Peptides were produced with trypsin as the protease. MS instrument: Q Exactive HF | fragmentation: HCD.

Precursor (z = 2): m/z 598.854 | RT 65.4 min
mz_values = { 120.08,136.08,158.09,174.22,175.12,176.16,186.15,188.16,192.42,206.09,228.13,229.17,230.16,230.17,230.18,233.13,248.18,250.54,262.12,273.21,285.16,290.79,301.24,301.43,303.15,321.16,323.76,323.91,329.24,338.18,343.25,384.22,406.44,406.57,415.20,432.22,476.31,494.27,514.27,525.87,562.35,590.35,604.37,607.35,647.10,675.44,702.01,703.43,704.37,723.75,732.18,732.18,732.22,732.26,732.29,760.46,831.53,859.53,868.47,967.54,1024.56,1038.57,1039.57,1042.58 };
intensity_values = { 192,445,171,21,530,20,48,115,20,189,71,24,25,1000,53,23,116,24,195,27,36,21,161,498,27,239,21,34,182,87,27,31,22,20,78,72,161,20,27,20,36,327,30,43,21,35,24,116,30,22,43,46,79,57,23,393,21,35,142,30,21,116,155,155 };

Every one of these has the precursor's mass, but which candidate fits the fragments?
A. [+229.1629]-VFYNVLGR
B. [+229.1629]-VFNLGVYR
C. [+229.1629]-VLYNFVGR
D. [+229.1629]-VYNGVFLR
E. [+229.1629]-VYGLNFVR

B, i.e. [+229.1629]-VFNLGVYR. Matching b and y ions: 4 for A, 11 for B, 3 for C, 3 for D and 3 for E.

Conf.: 99%
Matched peaks: y1 175.12, y2 338.18, y4 494.27, y5 607.35, y7 868.47, b1 329.24, b2 476.31, b3 590.35, b4 703.43, b5 760.46, b6 859.53, y1-NH3 158.09, y2-NH3 321.16, y6-NH3 704.37, a1 301.24, a3 562.35, a4 675.44, a6 831.53, internal NL 228.13, internal FN 262.12, internal NLG 285.16, internal NLGV 384.22, internal FNLG 432.22, imm. F 120.08, imm. Y 136.08, whole tag 230.17